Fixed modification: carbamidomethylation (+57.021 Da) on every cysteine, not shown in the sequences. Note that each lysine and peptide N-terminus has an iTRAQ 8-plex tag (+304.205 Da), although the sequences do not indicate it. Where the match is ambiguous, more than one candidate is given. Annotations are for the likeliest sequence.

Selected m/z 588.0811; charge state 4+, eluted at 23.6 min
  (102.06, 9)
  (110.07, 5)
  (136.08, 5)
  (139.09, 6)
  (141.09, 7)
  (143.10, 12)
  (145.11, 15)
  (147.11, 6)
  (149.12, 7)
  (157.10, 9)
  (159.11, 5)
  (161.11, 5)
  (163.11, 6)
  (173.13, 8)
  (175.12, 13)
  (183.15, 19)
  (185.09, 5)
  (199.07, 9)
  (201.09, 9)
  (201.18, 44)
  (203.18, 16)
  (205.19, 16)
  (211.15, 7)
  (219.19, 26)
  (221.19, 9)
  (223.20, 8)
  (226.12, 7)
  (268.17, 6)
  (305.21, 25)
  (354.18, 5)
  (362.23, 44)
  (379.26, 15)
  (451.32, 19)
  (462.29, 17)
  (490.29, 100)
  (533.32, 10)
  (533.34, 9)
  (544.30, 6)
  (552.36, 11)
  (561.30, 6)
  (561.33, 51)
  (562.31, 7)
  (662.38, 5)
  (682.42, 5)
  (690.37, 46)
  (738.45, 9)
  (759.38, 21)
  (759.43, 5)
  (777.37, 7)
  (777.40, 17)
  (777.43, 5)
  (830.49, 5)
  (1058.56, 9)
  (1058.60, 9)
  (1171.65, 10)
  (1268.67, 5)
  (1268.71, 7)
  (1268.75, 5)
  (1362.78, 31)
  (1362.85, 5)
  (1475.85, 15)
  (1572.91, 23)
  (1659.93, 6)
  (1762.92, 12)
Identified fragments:
* 451.32 = y1 +K
* 552.36 = y2 +T
* 1362.78 = y9
* 1475.85 = y10 +L
* 738.45 = y10++
* 1572.91 = y11 +P
* 1659.93 = y12 +S
* 830.49 = y12++
* 362.23 = b1 +G
* 490.29 = b2 +Q
* 561.33 = b3 +A
* 690.37 = b4 +E
* 777.40 = b5 +S
* 544.30 = b3-NH3
* 759.38 = b5-H2O
* 462.29 = a2
* 533.34 = a3
* 185.09 = int SP
* 201.09 = int AE
* 268.17 = int PLG
* 305.21 = tag ion
Leading candidate: GQAESPLGIRPQQMTK, probability 99%
Formula: C87[13C]14H173N29[15N]2O30S
Error: -6.1 ppm
Matched intensity: 54%
Backbone bonds with an ion: 9 of 15
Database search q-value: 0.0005
Protein: leucine--tRNA ligase (LARS1, A0ABI7Y1U2)
Location: 617-632
Order not shown by the fragments: G8-M14

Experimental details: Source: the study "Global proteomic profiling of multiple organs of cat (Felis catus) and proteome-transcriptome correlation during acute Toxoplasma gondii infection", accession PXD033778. The analysed material came from Felis catus. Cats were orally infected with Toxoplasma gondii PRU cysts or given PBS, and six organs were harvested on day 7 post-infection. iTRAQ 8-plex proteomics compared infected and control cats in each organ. Recorded for this sample: time: 7 days post-infection. Protease for the digest: trypsin. Instrument for these spectra: TripleTOF 5600.